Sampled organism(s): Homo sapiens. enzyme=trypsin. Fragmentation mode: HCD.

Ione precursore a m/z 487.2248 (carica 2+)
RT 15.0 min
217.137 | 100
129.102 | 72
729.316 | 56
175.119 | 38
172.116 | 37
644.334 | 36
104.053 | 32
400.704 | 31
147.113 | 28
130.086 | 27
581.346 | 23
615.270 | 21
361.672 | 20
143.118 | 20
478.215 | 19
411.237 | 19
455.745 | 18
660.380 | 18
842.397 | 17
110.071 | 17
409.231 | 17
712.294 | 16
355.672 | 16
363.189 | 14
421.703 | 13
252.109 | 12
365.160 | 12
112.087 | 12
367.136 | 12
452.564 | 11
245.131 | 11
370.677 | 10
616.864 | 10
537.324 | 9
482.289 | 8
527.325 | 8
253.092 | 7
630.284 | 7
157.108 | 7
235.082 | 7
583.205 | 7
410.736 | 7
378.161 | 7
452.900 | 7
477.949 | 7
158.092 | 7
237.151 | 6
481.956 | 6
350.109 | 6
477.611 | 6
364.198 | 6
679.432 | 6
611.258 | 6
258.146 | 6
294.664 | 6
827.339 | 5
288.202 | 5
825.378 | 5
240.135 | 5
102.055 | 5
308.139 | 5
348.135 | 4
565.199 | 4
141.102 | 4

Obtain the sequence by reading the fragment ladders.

The precursor appears at m/z 487.2248 with charge 2+; its neutral mass is 972.435 Da.

The y series is read from the C-terminus and starts from water plus a proton (19.018):
y1 147.113: +128.095 = K
y3 363.189: +216.076 = a gap, perhaps D + T, or E + S
y4 478.215: +115.026 = D
y5 615.270: +137.055 = H
y6 729.316: +114.046 = N
y7 842.397: +113.081 = L/I
Taking the last y ion from MH+ leaves 131.05 = M

From the N-terminus, the b series, with one proton (1.007) as its origin:
b2 245.131: +244.124 = a gap, perhaps F + P, or L/I + M
b(n) 611.258: +366.127 = residues not identified by this step
b(n) 827.339: +216.081 = a gap, perhaps D + T, or E + S
MH+ - H2O - last b ion: 128.09 = K

These steps get as far as MLNHD<gap 216.081>K, leaving the gaps open. Read L as L or I.

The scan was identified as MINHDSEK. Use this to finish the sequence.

SE weighs 216.075, for the gap of 216.081.
Its calculated mass is 972.433 Da, and the precursor gives 972.435.

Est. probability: 0.99
Fragment annotation:
147.113 y1
363.189 y3
478.215 y4
615.270 y5
308.139 y5²⁺
729.316 y6
365.160 y6²⁺
842.397 y7
421.703 y7²⁺
245.131 b2
611.258 b5
827.339 b7
129.102 y1-H2O
130.086 y1-NH3
258.146 y2-H2O
712.294 y6-NH3
825.378 y7-NH3
217.137 a2
252.109 int NH
253.092 int HD
367.136 int NHD
102.055 imm(E)
104.053 imm(M)
110.071 imm(H)